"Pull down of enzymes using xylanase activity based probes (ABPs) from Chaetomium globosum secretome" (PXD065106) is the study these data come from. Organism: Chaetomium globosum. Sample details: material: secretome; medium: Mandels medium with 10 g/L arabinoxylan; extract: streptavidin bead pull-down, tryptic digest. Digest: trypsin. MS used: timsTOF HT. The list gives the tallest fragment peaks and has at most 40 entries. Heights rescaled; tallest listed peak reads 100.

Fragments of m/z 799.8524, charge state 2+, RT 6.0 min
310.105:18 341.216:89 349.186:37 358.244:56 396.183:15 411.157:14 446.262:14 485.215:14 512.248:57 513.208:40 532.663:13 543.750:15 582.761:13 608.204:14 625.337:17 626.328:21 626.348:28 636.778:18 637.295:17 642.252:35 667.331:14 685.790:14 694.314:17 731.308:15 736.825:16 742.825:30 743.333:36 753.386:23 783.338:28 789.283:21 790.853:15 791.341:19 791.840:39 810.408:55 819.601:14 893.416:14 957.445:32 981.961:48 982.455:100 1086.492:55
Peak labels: 512.248 y(4) | 1086.492 y(9) | 810.408 y(7) | 513.208 b(4) | 349.186 y(3) | 743.333 y(12)^2 13C | 642.252 b(5) | 957.445 y(8) | 742.825 y(12)^2 | 753.386 y(6) | 789.283 b(6) | 791.341 parent-17^2 | 310.105 b(3)-17 | 636.778 y(10)^2 | 625.337 y(5) | 694.314 y(11)^2 | 790.853 parent-18^2 | 543.750 y(9)^2 | 485.215 a(4) | 685.790 y(11)-17^2
Sequences that fit:
* NPDWEM[+15.9949]GQIYSSR | confident, 99%
Modifications: oxidation on M6 | Chemical formula: C68H99N19O24S | Calculated mass: 1597.6831 Da | Explained intensity: 49% | Protein match: AA1-like domain-containing protein (CHGG_07468, Q2GX36) | Location: 163-175 | Protein's organism: Chaetomium globosum | Residues the ladder does not order: S11-R13